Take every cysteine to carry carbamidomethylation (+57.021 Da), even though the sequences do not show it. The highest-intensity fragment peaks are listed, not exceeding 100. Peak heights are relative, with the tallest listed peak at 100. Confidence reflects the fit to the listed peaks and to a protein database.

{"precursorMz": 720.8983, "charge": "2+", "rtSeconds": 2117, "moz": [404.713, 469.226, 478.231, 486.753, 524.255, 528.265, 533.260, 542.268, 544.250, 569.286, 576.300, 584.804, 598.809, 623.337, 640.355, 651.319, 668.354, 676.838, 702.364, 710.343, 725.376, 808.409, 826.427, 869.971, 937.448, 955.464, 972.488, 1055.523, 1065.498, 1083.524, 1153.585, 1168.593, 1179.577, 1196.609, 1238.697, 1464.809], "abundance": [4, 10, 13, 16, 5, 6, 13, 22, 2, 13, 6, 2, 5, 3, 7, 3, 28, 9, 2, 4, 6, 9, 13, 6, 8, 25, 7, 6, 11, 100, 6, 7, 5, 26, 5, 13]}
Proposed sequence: LGHNFVGTEQILL (secure)
Modifications: none
Chemical formula: C66H105N17O19
Theoretical neutral mass: 1439.7773 Da
Intensity explained: 73%
Peptide ends: one end was not made by the enzyme
Peak annotations:
b8-H2O++ 404.71
b9-H2O++ 469.23
b9++ 478.23
b10-H2O++ 533.26
b10++ 542.27
b5+ 569.29
b11++ 598.81
a6+ 640.36
b6-NH3+ 651.32
b6+ 668.35
b7+ 725.38
b8-H2O+ 808.41
b8+ 826.43
b9-H2O+ 937.45
b9+ 955.46
b10+ 1083.52
b11-NH3+ 1179.58
b11+ 1196.61

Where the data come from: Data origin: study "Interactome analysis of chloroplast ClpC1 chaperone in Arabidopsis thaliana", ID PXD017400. Origin (species): Arabidopsis thaliana. The sample: material: rosette leaf, StrepTactin affinity eluate. Digestion: trypsin. Analysis was carried out on Q Exactive.